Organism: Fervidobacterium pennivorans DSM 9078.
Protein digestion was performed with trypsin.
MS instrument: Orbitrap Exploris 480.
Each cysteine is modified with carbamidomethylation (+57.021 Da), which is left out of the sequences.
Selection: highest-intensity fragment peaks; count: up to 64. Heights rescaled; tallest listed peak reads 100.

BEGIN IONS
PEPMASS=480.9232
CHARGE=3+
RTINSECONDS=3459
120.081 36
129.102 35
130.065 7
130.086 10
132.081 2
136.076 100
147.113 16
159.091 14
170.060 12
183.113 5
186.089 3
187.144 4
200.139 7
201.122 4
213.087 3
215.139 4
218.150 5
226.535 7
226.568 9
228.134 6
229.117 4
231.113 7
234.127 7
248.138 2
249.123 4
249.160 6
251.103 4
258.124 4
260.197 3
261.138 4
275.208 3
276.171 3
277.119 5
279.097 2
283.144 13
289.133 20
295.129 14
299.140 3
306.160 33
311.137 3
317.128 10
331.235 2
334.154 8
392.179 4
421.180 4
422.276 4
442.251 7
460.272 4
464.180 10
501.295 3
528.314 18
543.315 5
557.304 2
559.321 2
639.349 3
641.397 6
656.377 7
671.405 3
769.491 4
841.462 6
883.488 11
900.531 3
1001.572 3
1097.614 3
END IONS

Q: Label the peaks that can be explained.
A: y1 +K 147.113; y2 +I 260.197; y5 +PNG 528.314; y6 +I 641.397; y7 +K 769.491; y8 +M 900.531; y9 +T 1001.572; y9++ 501.295; y11++ +FE 639.349; b2 +YF 311.137; y1-H2O 129.102; y1-NH3 130.086; y8-NH3++ 442.251; y10-NH3++ 557.304; a2 283.144; internal-FE-CO 249.123; internal-FE 277.119; imm. F 120.081; imm. Y 136.076

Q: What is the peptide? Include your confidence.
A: YFETMKIPNGIK, confident
Probable co-eluting peptide: INLTLPDKPGELK/3 at m/z 479.95, with b2 228.134; y5 543.315; y6 671.405; y8 883.488; y10 1097.614